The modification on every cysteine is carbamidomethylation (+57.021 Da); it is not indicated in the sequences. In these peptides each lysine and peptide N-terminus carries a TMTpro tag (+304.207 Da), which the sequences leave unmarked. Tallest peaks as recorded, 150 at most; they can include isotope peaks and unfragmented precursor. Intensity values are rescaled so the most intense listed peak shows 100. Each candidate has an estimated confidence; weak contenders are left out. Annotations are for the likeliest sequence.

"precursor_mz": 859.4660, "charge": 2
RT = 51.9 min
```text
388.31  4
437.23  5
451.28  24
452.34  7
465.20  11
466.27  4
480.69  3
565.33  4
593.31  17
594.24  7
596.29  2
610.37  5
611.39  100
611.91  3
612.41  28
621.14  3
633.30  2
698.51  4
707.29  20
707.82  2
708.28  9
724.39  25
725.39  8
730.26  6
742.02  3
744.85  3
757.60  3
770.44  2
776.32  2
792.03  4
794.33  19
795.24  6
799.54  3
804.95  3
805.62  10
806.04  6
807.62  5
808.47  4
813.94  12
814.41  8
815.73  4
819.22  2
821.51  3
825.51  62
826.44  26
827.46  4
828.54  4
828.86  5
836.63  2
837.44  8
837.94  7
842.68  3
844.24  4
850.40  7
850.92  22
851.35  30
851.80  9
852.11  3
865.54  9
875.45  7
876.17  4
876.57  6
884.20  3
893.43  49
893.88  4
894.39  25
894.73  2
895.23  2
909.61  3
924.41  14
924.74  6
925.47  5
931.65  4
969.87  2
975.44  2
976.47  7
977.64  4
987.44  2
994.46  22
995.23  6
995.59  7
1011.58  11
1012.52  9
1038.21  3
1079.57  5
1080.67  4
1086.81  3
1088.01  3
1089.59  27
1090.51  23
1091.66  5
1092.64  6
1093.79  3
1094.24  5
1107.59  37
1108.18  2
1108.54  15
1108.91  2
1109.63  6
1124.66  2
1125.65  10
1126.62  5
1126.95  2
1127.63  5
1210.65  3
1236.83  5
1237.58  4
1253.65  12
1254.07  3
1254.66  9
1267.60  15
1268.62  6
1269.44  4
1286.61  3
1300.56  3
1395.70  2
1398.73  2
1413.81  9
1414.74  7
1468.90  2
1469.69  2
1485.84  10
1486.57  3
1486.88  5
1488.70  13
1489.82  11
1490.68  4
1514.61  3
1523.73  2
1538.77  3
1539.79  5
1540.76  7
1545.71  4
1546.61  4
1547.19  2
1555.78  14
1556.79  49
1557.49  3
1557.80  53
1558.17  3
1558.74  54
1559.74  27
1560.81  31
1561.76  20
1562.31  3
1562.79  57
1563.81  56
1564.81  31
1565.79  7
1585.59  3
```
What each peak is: 437.23 (a1) | 451.28 (y1) | 452.34 (y1 13C) | 465.20 (b1) | 466.27 (b1 13C) | 565.33 (a2) | 593.31 (b2) | 611.39 (y2) | 707.29 (b3) | 724.39 (y3) | 725.39 (y3 13C) | 776.32 (b4-H2O) | 794.33 (b4) | 795.24 (b4 13C) | 825.51 (y4) | 826.44 (y4 13C) | 851.35 (p-NH3(2+)) | 875.45 (b5-H2O) | 893.43 (b5) | 924.41 (y5) | 976.47 (b6-H2O) | 977.64 (b6-H2O 13C) | 994.46 (b6) | 1011.58 (y6) | 1012.52 (y6 13C) | 1089.59 (b7-H2O) | 1107.59 (b7) | 1125.65 (y7) | 1126.62 (y7 13C) | 1253.65 (y8) | 1267.60 (b8) | 1268.62 (b8 13C)
Possible identities:
1. CQNSVTICK: confident
Formula: C59[13C]14H126N16[15N]4O22S2 | Mass error: +1.5 ppm | Share of listed intensity explained: 38% | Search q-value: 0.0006 | Neutral mass: 1716.917 Da | Order not fixed by the main ion series: none

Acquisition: Material from Macaca mulatta was analysed. Seminal fluid proteins digested on S-Trap micro with trypsin, labelled with TMTpro 18-plex in two plexes with pooled references; 2D reversed-phase fractionation (20 fractions), 140-min LC, Orbitrap Fusion SPS-MS3. Cleaved with trypsin. Instrument: Orbitrap Fusion. Expect fragment mass errors of up to 0.5 m/z.